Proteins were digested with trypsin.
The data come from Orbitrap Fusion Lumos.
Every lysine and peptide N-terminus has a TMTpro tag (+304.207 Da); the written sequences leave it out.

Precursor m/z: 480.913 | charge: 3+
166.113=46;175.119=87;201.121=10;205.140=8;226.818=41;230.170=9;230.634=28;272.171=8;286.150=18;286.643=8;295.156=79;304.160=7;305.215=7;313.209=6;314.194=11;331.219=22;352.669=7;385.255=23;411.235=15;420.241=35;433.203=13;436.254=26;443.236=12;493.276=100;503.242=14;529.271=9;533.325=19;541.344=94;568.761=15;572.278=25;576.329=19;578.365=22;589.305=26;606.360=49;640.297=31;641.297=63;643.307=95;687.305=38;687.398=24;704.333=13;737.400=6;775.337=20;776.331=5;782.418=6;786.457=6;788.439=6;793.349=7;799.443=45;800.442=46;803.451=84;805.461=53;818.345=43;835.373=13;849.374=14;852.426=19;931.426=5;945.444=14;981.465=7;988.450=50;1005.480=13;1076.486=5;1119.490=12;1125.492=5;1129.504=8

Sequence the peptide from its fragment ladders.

The precursor m/z of 480.913 at charge 3+ translates to a neutral mass of 1439.717 Da.

We read the y series from the C-terminus, starting from water plus a proton (19.018):
y1 175.119: +156.101 = R
y2 331.219: +156.100 = R
y4 589.305: +258.086 = perhaps E + E
y5 704.333: +115.028 = D
y6 835.373: +131.040 = M
y8 1005.480: +170.107 = possibly A + V, or G + L/I
Taking the last y ion from MH+ leaves 435.24 = M with the terminal +304.21

b ions read from the N-terminal end; the starting point is a proton (1.007):
b1 436.254: +435.247 = M with the terminal +304.21
b2 493.276: +57.022 = G
b3 606.360: +113.084 = L/I
b4 737.400: +131.040 = M
b5 852.426: +115.026 = D
b6 981.465: +129.039 = E
Subtract the last b ion from the whole peptide (MH+, less water): 441.25 = a gap (residues unknown)

Given the precursor mass, the b ion at 981.465 and the y ion at 331.219 break bonds that are 129.05 apart: E

The matching sequence is MGIMDEERR, which has a calculated mass of 1439.719 Da. Caveat: nothing in these steps tells L from I.

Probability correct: 0.99
Peak assignments: y2 2+ = 166.113; y1 = 175.119; y3 2+ = 230.634; y4-H2O 2+ = 286.150; y4-NH3 2+ = 286.643; y4 2+ = 295.156; cleaved tag = 305.215; y2-H2O = 313.209; y2-NH3 = 314.194; y2 = 331.219; y5 2+ = 352.669; b1 = 436.254; y3-NH3 = 443.236; b2 = 493.276; y8 2+ = 503.242; y4-NH3 = 572.278; a3 = 578.365; y4 = 589.305; b3 = 606.360; y5-NH3 = 687.305; y5 = 704.333; b4 = 737.400; y6-NH3 = 818.345; y6 = 835.373; b5 = 852.426; y7-NH3 = 931.426; b6 = 981.465; y8-NH3 = 988.450; y8 = 1005.480